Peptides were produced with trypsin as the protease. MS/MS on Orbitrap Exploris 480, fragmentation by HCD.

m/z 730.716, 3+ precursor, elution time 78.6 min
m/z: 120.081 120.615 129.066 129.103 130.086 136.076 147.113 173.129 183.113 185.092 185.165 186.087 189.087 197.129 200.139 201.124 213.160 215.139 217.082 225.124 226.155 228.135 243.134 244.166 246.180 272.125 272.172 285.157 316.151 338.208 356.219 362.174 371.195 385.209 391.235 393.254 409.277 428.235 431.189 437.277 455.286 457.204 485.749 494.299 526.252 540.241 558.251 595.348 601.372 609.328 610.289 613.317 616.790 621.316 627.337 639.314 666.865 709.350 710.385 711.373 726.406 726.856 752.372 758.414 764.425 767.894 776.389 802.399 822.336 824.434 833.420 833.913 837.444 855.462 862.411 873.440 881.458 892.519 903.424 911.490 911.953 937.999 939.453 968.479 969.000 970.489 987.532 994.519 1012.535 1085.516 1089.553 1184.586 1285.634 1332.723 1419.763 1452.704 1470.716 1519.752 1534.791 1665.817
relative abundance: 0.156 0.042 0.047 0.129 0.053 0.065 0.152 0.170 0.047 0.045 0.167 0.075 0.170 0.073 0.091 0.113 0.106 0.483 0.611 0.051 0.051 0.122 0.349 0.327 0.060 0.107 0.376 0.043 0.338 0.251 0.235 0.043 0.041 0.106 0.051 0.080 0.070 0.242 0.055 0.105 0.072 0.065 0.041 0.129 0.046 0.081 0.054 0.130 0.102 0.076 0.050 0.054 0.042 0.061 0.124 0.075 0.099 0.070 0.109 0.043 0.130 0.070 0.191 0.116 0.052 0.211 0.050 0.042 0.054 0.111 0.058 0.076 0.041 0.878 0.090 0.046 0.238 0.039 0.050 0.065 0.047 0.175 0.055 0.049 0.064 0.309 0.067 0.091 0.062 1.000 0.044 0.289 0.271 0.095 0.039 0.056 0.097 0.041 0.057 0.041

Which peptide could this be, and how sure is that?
{"SEVLNIDSPDLDKYPLFPK": "99%"}

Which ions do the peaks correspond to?
F immonium	120.081
y_1-H2O	129.103
y_1-NH3	130.086
Y immonium	136.076
y_1	147.113
a_2	189.087
b_2	217.082
y_2-H2O	226.155
y_2	244.166
b_3	316.151
y_3	391.235
b_5-NH3	526.252
y_5	601.372
y_10-H2O++	609.328
y_11++	666.865
y_12++	710.385
y_13++	767.894
y_14++	824.434
y_15++	881.458
y_16++	937.999
y_17++	987.532
y_11	1332.723
y_12	1419.763
y_13	1534.791

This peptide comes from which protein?
tRNA wybutosine-synthesizing protein 5 (Tyw5, A2RSX7), residues 195 to 213.

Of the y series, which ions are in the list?
y1, y2, y3, y5, y11, y12, y13, y14, y15, y16 and y17.

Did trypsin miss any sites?
1, after K13.

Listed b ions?
b2 and b3.